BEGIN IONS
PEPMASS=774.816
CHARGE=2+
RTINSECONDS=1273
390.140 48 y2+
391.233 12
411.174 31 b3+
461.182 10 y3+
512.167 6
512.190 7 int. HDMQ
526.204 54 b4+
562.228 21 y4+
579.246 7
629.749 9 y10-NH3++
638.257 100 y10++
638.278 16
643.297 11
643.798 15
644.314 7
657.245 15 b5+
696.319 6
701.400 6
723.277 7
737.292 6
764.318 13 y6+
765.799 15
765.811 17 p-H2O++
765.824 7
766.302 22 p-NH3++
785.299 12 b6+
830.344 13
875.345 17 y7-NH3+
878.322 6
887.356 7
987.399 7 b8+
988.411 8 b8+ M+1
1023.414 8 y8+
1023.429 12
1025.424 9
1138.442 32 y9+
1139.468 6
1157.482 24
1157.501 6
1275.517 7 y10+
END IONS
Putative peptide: SWHDMQTTTAY[Phospho]K, 0.99
Modifications: phosphorylation on Y11
Calculated mass: 1547.6116 Da
Species: Homo sapiens
Precursor neutral mass: 1547.617 Da
Order not shown by the fragments: S1-W2, Y11-K12

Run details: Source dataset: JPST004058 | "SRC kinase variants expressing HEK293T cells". The sample comes from Homo sapiens. Conditions of this sample: strain: HEK293T; material: cell lysate; extract: TiO2 phosphopeptide enrichment. Digested with trypsin.